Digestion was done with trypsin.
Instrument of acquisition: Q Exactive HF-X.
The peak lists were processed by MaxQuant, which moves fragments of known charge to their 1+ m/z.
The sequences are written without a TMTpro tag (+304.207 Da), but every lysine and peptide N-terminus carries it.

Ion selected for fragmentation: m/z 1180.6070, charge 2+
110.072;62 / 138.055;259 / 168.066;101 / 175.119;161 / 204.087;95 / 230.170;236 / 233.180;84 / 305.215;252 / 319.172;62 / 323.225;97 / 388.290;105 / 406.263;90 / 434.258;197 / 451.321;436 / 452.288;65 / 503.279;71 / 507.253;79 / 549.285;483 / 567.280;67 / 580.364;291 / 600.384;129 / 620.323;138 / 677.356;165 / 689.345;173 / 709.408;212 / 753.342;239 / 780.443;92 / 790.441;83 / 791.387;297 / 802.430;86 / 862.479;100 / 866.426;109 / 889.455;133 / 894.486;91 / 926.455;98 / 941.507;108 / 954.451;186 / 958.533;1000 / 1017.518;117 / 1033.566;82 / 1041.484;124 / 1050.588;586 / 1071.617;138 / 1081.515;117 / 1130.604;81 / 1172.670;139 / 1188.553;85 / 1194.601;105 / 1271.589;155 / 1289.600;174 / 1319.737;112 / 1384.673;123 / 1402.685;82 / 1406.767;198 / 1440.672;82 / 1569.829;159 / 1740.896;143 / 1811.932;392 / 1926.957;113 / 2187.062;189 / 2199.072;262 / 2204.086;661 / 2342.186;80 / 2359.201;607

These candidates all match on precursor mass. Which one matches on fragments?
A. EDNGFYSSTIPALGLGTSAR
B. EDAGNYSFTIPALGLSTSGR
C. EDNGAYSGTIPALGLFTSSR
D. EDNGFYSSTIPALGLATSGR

Select B (EDAGNYSFTIPALGLSTSGR).

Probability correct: 99%
Ion assignments:
mz,ion
175.119,y1
319.172,y3
507.253,y5
790.441,y8
958.533,y10
1071.617,y11
1172.670,y12
1319.737,y13
1406.767,y14
1569.829,y15
1811.932,y18
1926.957,y19
434.258,b1
549.285,b2
620.323,b3
791.387,b5
954.451,b6
1041.484,b7
1188.553,b8
1289.600,b9
1402.685,b10
941.507,y10-17
1271.589,b9-18
1384.673,b10-18
406.263,a1
926.455,a6
452.288,PALGL internal
305.215,cleaved tag